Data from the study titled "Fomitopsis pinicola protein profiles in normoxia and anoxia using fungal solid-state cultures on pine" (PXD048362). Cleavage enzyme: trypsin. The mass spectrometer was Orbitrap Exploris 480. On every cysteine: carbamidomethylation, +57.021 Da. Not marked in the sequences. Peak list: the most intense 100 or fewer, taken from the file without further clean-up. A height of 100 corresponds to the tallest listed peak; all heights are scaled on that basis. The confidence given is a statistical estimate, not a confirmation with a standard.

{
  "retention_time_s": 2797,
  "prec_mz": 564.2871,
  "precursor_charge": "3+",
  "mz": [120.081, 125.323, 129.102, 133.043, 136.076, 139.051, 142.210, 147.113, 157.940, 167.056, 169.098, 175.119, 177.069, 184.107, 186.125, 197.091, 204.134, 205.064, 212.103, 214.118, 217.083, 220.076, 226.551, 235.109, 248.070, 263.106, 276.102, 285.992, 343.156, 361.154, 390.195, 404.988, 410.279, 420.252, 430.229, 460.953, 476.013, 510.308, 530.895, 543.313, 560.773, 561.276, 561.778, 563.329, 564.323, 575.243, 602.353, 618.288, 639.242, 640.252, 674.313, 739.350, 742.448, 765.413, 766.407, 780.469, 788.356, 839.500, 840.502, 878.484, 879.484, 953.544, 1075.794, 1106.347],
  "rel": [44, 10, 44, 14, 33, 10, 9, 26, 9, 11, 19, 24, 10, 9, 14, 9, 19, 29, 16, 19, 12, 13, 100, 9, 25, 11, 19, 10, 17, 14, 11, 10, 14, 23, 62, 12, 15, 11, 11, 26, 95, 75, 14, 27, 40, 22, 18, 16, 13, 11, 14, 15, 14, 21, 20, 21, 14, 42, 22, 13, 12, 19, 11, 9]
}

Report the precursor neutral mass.
(m/z − 1.00728) × 3 = 1689.839 Da.

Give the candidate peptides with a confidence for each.
1. M[Oxidation]GATDFVNPAKLPEGK, near certain

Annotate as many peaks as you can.
147.113 -> y1, 204.134 -> y2, 430.229 -> y4, 543.313 -> y5, 742.448 -> y7, 839.500 -> y8, 420.252 -> y8++, 953.544 -> y9, 205.064 -> b2, 276.102 -> b3, 639.242 -> b6, 129.102 -> y1-H2O, 186.125 -> y2-H2O, 212.103 -> b3-CH4SO, 575.243 -> b6-CH4SO, 674.313 -> b7-CH4SO, 788.356 -> b8-CH4SO, 177.069 -> a2, 410.279 -> internal PAKL, 120.081 -> imm F, 840.502 -> y8 13C
Probable second peptide in the scan: CSLYLVDGAK, 2+, precursor 563.28. Ions: 248.070 -> b2, 361.154 -> b3, 390.195 -> y4, 602.353 -> y6, 765.413 -> y7